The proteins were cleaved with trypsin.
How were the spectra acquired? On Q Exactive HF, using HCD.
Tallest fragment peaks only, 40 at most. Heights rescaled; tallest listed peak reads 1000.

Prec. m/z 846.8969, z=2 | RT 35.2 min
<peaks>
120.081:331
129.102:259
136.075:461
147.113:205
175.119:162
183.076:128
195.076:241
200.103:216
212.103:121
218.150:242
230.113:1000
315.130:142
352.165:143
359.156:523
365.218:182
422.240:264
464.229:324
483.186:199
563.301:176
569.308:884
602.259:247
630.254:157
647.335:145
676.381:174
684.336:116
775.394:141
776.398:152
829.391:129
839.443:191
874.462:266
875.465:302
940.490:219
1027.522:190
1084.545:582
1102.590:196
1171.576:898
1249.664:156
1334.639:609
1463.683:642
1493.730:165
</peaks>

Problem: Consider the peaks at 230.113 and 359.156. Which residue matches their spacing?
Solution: The interval measures 129.043 and matches glutamate (E), residue mass 129.043.

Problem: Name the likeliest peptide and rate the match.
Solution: TQEYSGSTYLVASMR [99%]

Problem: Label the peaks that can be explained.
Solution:
175.119: y(1)
464.229: y(4)
563.301: y(5)
676.381: y(6)
839.443: y(7)
940.490: y(8)
1027.522: y(9)
1084.545: y(10)
1171.576: y(11)
1334.639: y(12)
1463.683: y(13)
230.113: b(2)
359.156: b(3)
212.103: b(2)-H2O
136.075: imm. Y
Probable second peptide in the scan: AQDEFNIVQAESNVK (2+), giving y(1) 147.113, b(2) 200.103, b(3) 315.130, y(6) 647.335, y(7) 775.394, y(8) 874.462